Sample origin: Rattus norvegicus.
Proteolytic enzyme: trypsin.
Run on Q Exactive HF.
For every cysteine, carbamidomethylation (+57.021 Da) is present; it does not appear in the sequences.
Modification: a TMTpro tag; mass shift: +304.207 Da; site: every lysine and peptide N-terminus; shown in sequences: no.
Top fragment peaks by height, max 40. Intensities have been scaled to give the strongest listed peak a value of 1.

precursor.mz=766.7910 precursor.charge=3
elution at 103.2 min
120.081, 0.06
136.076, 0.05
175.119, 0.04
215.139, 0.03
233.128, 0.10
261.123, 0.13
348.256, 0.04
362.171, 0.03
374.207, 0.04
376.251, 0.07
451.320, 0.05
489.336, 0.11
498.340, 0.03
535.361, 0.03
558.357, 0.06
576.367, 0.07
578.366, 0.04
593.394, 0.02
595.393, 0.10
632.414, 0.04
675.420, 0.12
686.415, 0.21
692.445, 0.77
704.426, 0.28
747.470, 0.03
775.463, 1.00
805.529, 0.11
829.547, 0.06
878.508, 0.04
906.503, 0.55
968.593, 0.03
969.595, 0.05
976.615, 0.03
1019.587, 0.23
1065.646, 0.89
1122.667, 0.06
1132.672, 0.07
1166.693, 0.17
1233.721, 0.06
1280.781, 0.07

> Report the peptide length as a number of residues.
The peptide is 18 residues long.

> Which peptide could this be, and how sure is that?
ALSQAMLLTPYLPPPLLR (secure)

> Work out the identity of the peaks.
b5	775.463
y9	1065.646
y6	692.445
b6	906.503
b4	704.426
b7	1019.587
b4-H2O	686.415
y10	1166.693
internal PY	261.123
y6-NH3	675.420
b2	489.336
y7	805.529
internal PY-CO	233.128
y5	595.393
b8	1132.672
b1	376.251
b3	576.367
b9	1233.721
b3-H2O	558.357
imm. Y	136.076
y1	175.119
y5-NH3	578.366
internal PYL	374.207
a1	348.256
a6	878.508
internal LT	215.139
y8	968.593
y4	498.340
a5	747.470
internal TPY	362.171

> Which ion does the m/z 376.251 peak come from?
The ion b1 gives the peak at m/z 376.251; it corresponds to the first residue (A), charge 1+.

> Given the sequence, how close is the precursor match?
The calculated m/z comes out at 766.7908, for an error of +0.3 ppm.

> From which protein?
LETM1 domain containing 1 (Letmd1, B0K026), residues 256 to 273 (not unique: other genes encoding it, 1).